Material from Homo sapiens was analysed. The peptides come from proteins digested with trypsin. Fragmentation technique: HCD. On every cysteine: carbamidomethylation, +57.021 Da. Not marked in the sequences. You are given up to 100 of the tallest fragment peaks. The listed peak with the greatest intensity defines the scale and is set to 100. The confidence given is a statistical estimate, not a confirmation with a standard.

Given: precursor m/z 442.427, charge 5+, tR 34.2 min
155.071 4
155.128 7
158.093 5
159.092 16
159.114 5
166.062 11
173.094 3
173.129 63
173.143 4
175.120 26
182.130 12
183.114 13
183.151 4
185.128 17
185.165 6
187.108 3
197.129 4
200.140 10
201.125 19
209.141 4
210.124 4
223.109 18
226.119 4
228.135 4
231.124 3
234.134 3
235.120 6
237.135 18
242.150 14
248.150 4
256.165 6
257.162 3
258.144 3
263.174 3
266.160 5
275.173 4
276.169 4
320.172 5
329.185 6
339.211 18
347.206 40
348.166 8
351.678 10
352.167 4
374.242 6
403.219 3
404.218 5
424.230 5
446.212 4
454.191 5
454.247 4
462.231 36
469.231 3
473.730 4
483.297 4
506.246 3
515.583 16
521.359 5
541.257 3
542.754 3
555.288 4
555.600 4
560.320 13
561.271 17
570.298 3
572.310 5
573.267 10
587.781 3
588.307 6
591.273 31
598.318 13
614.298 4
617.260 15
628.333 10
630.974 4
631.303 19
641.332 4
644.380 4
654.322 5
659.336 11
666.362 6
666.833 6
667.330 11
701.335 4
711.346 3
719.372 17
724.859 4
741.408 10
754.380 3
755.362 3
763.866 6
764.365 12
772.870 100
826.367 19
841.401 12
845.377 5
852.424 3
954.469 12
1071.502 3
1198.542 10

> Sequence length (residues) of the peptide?
The peptide has 20 residues.

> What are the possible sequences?
VSLQVHPDRVGEGDKEDATR
Chance of being right: 99%

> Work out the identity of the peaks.
158.093: y1-NH3 | 159.114: a2 | 175.120: y1 | 187.108: b2 | 223.109: y4-NH3^2 | 276.169: y2 | 329.185: SLQ internal | 347.206: y3 | 351.678: y6-NH3^2 | 446.212: y8^2 | 462.231: y4 | 506.246: HPDR internal | 515.583: y14^3 | 561.271: y15^3 | 573.267: y5-H2O | 591.273: y5 | 654.322: PDRVGE internal | 666.833: y12^2 | 719.372: y6 | 763.866: y14-H2O^2 | 764.365: y14-NH3^2 | 772.870: y14^2 | 841.401: y15^2

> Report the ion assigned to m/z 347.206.
It is y3 at m/z 347.206: the last 3 residues (ATR), charge 1+.

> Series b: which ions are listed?
b2.